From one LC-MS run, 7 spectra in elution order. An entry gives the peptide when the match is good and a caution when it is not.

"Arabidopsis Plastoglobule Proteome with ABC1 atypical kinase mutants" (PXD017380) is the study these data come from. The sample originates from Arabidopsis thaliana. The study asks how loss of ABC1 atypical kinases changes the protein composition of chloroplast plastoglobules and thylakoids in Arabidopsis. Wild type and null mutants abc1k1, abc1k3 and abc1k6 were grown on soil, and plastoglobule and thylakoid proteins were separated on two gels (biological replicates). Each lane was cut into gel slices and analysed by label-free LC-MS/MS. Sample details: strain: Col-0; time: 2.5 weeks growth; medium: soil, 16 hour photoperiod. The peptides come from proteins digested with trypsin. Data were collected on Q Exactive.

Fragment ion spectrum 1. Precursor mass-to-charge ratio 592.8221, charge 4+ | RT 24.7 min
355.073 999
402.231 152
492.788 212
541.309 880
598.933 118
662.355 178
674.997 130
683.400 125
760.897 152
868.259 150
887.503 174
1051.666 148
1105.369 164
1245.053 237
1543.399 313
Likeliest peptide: LKELAVM(+15.99)QDKDPPPKPYPSAK
Posterior probability: 90%
Other candidates: none
Formula: C107H174N26O32S | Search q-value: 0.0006 | Stretches of unproven order: L1-D11, P14-K15, P16-K21
Explained peaks: y9^2 = 492.788 | y10^2 = 541.309 | y6 = 662.355 | y8 = 887.503

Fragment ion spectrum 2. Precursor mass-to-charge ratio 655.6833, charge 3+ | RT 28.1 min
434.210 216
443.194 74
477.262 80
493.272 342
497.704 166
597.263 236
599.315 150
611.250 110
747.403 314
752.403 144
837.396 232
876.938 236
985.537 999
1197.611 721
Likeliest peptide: LVAAIDGQPDPGGPTVKDSK
Posterior probability: 60%
Other candidates: other (confidence 40%)
Explained peaks: y4 = 477.262 | y10^2 = 493.272 | y12^2 = 599.315 | y18^2 = 876.938 | y10 = 985.537 | y12 = 1197.611

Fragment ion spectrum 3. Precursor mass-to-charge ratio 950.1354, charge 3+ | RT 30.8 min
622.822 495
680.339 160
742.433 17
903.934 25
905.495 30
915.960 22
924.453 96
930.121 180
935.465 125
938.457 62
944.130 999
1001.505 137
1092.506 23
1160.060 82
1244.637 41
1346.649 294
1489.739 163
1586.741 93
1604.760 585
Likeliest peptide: RPFELVYHGQFDDSRPSSNSPVTGR
Posterior probability: 90%
Other candidates: none
Formula: C124H186N38O40 | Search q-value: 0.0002 | Stretches of unproven order: P2-E4, L5-V6, G9-D12, S14-R15, P16-R25
Explained peaks: y12^2 = 622.822 | y13^2 = 680.339 | b6 = 742.433 | y17^2 = 903.934 | b7 = 905.495 | b15^2 = 924.453 | precursor-H2O^3 = 944.130 | y10 = 1001.505 | y21^2 = 1160.060 | y12 = 1244.637 | y24^2 = 1346.649 | b12 = 1489.739 | b13-H2O = 1586.741 | b13 = 1604.760

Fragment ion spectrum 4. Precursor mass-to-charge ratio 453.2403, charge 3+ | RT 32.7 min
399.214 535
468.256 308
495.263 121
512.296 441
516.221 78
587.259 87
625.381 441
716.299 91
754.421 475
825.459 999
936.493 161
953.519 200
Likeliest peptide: WFAQAELIHSR
Posterior probability: 99%
Other candidates: none
Formula: C63H92N18O16 | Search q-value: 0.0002 | Stretches of unproven order: W1-A3, H9-R11
Explained peaks: y3 = 399.214 | y8-H2O^2 = 468.256 | y4-NH3 = 495.263 | y4 = 512.296 | b4-NH3 = 516.221 | b5-NH3 = 587.259 | y5 = 625.381 | b6-NH3 = 716.299 | y6 = 754.421 | y7 = 825.459 | y8-NH3 = 936.493 | y8 = 953.519

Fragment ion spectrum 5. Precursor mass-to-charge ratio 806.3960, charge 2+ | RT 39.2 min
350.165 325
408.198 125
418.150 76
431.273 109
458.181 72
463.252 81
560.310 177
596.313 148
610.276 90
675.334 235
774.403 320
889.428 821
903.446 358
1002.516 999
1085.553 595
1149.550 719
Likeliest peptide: AMFLM(+15.99)IDVDENVAK
Posterior probability: 90%
Other candidates: none
Formula: C70H114N16O23S2 | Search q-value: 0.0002 | Stretches of unproven order: A1-L4, E10-K14
Explained peaks: internal-FLM(+15.99) = 408.198 | y5 = 560.310 | b5 = 610.276 | y6 = 675.334 | y7 = 774.403 | y8 = 889.428 | y9 = 1002.516 | y10-CH4SO = 1085.553 | y10 = 1149.550

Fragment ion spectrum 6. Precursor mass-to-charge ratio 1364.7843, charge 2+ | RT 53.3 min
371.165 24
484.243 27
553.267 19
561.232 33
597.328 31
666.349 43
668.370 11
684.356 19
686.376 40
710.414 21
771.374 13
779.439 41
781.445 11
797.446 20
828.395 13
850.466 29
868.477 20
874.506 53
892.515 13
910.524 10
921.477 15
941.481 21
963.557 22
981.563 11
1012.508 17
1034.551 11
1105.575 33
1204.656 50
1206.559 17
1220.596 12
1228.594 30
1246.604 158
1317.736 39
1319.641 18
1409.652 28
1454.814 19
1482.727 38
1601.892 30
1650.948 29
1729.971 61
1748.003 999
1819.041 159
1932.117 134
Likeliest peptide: SLPASDLILAPPVNVDDLALAVINAVK
Posterior probability: 60%
Other candidates: other (confidence 40%)
Explained peaks: internal-PASDL = 484.243 | b6-H2O = 553.267 | internal-PASDLI = 597.328 | b7-H2O = 666.349 | b7 = 684.356 | b8-H2O = 779.439 | b8 = 797.446 | y17^2 = 874.506 | b9-H2O = 892.515 | b9 = 910.524 | b10-H2O = 963.557 | b10 = 981.563 | y14 = 1454.814 | y16 = 1650.948 | y17-H2O = 1729.971 | y17 = 1748.003 | y18 = 1819.041 | y19 = 1932.117

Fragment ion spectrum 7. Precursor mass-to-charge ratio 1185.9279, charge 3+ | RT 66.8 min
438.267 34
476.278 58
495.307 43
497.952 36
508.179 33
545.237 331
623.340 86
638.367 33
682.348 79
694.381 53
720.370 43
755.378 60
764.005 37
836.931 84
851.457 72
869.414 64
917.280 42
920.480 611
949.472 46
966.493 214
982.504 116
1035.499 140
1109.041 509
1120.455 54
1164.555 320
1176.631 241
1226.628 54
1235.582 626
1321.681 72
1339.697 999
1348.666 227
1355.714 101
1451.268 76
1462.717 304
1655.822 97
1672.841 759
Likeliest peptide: IGGGPLGEGLDPLYPGGAFDPLNLAEDPEAFSELK
Posterior probability: 90%
Other candidates: none
Formula: C162H243N37O53 | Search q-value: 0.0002 | Stretches of unproven order: I1-L10, P12-L13, P15-D20, P21-L22, P28-E29, S32-K35
Explained peaks: y4 = 476.278 | internal-PGGAFD = 545.237 | y5 = 623.340 | y6 = 694.381 | b9-H2O = 720.370 | y15^2 = 836.931 | b10 = 851.457 | y8 = 920.480 | b11 = 966.493 | y9 = 1035.499 | y21^2 = 1109.041 | y10 = 1164.555 | b13 = 1176.631 | y11 = 1235.582 | b14-H2O = 1321.681 | b14 = 1339.697 | y12 = 1348.666 | y13 = 1462.717 | y15-NH3 = 1655.822 | y15 = 1672.841